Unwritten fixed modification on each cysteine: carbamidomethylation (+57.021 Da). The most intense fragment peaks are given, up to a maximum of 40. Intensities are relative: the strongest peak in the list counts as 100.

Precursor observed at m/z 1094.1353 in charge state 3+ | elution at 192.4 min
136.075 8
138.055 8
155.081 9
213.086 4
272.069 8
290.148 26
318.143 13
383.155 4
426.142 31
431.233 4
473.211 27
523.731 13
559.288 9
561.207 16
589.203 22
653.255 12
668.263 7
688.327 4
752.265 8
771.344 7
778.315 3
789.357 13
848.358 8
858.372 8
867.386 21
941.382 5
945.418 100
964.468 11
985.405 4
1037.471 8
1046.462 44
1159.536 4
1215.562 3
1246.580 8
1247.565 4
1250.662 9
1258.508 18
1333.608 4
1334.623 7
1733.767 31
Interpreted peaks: 431.233 y_3; 559.288 y_4; 688.327 y_5; 848.358 y_6; 945.418 y_7; 473.211 y_7++; 1046.462 y_8; 523.731 y_8++; 1159.536 y_9; 1246.580 y_10; 1333.608 y_11; 1733.767 y_15; 867.386 y_15++; 858.372 y_15-H2O++; 272.069 b_2-NH3; 426.142 b_4-NH3; 589.203 b_5-NH3; 752.265 b_6-NH3; 155.081 internal PG; 213.086 internal PD; 318.143 internal PGY; 653.255 internal PGYYGD; 136.075 imm Y; 1334.623 y_11 13C
Peptide matches:
- CQPGYYGDGFQCIPDSTSSLTPCEQQQR with an M+1 precursor (90%)
Formula: C136H203N39O50S3
Explained intensity: 74%
Cleavages seen: 10 of 27
Protein's organism: Homo sapiens

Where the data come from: Material from Homo sapiens was analysed. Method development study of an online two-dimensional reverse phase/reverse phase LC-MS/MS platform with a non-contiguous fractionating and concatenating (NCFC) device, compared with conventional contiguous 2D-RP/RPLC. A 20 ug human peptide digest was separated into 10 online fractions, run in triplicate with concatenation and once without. Sample conditions: fraction: 03. Protein digestion was performed with trypsin. Fragmentation: HCD.